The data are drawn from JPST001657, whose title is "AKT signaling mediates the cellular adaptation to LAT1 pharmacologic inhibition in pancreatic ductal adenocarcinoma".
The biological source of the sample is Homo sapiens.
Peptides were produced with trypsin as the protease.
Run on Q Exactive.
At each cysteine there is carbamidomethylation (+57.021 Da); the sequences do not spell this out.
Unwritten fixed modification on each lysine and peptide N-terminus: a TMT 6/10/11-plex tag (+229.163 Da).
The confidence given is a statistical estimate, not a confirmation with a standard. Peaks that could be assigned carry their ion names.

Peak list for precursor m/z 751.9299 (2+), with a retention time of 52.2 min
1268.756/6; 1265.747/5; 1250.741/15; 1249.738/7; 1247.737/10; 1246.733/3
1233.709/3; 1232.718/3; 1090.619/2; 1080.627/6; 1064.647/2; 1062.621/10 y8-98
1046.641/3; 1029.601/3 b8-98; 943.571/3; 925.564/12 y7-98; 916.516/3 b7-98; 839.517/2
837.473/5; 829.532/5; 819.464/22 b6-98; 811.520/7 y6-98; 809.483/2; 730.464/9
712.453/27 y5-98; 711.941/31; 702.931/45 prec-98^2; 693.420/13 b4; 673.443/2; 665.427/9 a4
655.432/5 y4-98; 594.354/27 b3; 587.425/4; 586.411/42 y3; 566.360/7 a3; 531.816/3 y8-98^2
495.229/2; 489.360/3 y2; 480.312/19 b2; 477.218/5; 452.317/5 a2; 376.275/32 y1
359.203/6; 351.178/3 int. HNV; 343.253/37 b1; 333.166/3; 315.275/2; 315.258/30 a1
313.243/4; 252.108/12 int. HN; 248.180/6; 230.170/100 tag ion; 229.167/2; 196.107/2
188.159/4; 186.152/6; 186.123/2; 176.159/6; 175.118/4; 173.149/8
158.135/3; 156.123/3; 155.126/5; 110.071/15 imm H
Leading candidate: IHNVGS[Phospho]PLK (99%)
Modified residues: phosphorylation on S6; Molecular formula: C59[13C]8H114N15[15N]2O19P; Intensity explained: 71%; Bond coverage: 7 of 8; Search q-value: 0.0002; Protein's organism: Homo sapiens